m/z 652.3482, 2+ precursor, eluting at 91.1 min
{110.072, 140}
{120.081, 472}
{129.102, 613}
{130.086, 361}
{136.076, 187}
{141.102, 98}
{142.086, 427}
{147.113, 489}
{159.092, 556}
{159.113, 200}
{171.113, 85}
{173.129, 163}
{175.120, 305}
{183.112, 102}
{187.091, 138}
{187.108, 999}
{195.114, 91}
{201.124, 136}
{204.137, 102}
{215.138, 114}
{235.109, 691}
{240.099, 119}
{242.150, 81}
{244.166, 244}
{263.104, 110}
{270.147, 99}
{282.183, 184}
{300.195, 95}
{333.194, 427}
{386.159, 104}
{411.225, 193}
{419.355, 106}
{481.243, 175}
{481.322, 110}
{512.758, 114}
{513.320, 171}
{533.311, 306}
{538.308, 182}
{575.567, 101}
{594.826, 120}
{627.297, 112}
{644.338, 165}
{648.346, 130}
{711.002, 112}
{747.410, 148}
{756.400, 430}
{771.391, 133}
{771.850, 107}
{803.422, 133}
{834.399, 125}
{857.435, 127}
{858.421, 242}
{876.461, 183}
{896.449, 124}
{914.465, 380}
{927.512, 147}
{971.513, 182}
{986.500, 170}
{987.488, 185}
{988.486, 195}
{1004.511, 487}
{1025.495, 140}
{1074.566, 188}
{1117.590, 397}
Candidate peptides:
  K[Carboxymethyl]LQEVDSLWK (likely)
Fragment ions:
mz,ion
147.11,y1
333.19,y2
533.31,y4
648.35,y5
747.41,y6
876.46,y7
1004.51,y8
1117.59,y9
300.20,b2
771.39,b6
858.42,b7
971.51,b8
129.10,y1-H2O
130.09,y1-NH3
986.50,y8-H2O
987.49,y8-NH3
282.18,b2-H2O
411.23,b3-NH3
159.11,a1
159.09,immonium W
988.49,y8-NH3 M+1

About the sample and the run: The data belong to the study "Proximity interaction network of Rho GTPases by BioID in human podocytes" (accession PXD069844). The sample originates from Homo sapiens. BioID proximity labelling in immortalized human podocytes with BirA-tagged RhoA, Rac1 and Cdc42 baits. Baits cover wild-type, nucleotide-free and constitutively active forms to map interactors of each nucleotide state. Sample conditions: material: immortalized podocytes, streptavidin pulldown; treatment: BioID bait Cdc42; genotype: wild type. Protein digestion was performed with trypsin. For these measurements the instrument was Orbitrap Fusion.